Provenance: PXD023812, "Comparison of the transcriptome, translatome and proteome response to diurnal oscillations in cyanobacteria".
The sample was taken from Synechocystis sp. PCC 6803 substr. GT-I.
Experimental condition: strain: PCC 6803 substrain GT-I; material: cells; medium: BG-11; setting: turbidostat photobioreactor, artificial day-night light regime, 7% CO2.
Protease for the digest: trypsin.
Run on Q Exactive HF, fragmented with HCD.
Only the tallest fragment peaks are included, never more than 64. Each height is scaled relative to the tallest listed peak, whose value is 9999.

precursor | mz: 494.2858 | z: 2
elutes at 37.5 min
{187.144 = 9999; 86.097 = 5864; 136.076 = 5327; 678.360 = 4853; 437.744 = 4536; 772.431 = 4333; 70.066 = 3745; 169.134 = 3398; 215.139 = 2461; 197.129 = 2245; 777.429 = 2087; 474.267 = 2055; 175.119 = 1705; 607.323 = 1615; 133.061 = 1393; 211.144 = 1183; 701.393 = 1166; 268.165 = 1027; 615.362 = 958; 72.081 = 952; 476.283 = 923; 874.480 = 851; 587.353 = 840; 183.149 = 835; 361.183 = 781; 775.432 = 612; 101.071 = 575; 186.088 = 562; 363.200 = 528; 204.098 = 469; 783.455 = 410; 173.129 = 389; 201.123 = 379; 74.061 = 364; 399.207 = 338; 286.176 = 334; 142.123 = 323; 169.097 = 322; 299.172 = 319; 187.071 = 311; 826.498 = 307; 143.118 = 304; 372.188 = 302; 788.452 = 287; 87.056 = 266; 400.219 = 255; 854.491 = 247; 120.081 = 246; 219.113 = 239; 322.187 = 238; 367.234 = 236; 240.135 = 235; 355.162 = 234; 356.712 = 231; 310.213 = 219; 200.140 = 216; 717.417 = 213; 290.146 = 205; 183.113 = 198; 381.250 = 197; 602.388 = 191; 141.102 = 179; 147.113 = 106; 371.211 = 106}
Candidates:
1. IPVAMITSR: 0.65
2. IPVAMLTSR: 0.30
The I/L forms fit the peaks equally well.
Peak assignments, assuming the first: 70.066 is imm(P) | 72.081 is imm(V) | 74.061 is imm(T) | 86.097 is imm(L/I) | 175.119 is y1 | 183.149 is a2 | 211.144 is b2 | 268.165 is internal PVA | 310.213 is b3 | 363.200 is y3 | 381.250 is b4 | 399.207 is internal PVAM | 437.744 is y8^2+ | 476.283 is y4 | 607.323 is y5 | 678.360 is y6 | 777.429 is y7 | 874.480 is y8
Likely co-fragmented peptide: TIANIIADR (2+), giving 215.139 is b2 | 286.176 is b3 | 290.146 is y2 | 361.183 is y3 | 400.219 is b4 | 474.267 is y4 | 587.353 is y5 | 701.393 is y6 | 772.431 is y7